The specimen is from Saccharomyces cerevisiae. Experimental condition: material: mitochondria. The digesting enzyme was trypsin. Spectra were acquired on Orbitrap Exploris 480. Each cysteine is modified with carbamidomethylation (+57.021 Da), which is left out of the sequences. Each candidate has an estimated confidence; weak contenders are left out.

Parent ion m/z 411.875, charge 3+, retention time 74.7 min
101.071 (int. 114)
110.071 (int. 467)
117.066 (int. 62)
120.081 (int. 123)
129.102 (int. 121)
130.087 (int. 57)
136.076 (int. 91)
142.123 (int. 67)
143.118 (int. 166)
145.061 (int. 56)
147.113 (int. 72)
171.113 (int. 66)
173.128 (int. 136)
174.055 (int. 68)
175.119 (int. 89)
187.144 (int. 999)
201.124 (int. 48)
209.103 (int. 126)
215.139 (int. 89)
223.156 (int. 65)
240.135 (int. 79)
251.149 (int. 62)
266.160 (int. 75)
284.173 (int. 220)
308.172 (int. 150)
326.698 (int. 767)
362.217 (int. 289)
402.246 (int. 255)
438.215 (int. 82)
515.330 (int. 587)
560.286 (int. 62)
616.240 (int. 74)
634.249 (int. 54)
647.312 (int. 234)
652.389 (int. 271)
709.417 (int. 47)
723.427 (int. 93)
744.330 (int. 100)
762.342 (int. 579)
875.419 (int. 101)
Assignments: 147.113 y1 +K, 284.173 y2 +H, 560.286 y4 +FE, 647.312 y5 +S, 762.342 y6 +D, 875.419 y7 +I, 438.215 y7++, 215.139 b2 +TI, 129.102 y1-H2O, 130.087 y1-NH3, 266.160 y2-H2O, 744.330 y6-H2O, 187.144 a2, 117.066 internal-GS-CO, 143.118 internal-IG-CO, 145.061 internal-GS, 171.113 internal-IG, 173.128 internal-SI-CO, 201.124 internal-SI, 110.071 imm. H, 120.081 imm. F
Interpretation: TIGSIDSFEHK
Confidence: almost certain
PTMs: none | Elemental formula: C54H84N14O19 | Explained intensity: 54% | Cleavages seen: 7 of 10 | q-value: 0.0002 | Protein match: Mitochondrial inner membrane m-AAA protease component YTA12 (YTA12, P40341) | Residues: 255-265 | Neutral mass: 1232.603 Da | Residues whose order the peaks leave open: T1-I2, G3-S4, F8-E9